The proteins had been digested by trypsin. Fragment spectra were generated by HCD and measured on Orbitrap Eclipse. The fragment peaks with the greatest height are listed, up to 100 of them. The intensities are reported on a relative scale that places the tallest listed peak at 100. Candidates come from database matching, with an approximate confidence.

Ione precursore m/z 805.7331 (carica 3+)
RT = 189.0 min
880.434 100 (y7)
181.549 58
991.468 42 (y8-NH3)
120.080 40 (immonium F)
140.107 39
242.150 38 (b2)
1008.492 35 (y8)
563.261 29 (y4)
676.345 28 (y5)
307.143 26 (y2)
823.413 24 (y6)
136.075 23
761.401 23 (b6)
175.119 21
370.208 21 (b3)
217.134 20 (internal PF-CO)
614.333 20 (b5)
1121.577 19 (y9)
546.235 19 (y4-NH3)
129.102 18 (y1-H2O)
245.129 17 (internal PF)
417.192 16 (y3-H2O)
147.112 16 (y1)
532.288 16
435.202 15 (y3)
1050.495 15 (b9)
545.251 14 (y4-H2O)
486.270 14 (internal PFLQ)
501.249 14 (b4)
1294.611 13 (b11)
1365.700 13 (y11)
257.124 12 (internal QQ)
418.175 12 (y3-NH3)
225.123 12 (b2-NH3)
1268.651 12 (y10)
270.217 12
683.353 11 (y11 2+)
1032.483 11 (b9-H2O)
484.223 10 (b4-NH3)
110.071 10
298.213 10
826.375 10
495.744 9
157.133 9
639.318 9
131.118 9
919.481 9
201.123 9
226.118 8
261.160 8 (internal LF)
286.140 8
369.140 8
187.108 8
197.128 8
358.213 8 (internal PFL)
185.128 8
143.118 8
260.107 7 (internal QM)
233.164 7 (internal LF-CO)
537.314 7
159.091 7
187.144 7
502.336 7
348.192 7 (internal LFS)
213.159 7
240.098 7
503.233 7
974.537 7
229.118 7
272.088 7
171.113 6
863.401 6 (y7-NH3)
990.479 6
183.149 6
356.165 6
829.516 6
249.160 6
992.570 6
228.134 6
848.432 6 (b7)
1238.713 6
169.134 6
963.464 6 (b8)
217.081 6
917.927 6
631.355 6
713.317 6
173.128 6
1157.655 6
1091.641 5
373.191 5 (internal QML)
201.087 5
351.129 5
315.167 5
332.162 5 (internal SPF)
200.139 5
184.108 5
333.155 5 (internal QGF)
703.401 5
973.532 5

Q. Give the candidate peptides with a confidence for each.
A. LQQMLFSDSPFLQGFLQQC[Carbamidomethyl]K (very high)

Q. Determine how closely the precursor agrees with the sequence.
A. Calculated m/z: 805.7327; error: +0.5 ppm.

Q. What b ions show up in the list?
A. b2, b3, b4, b5, b6, b7, b8, b9 and b11.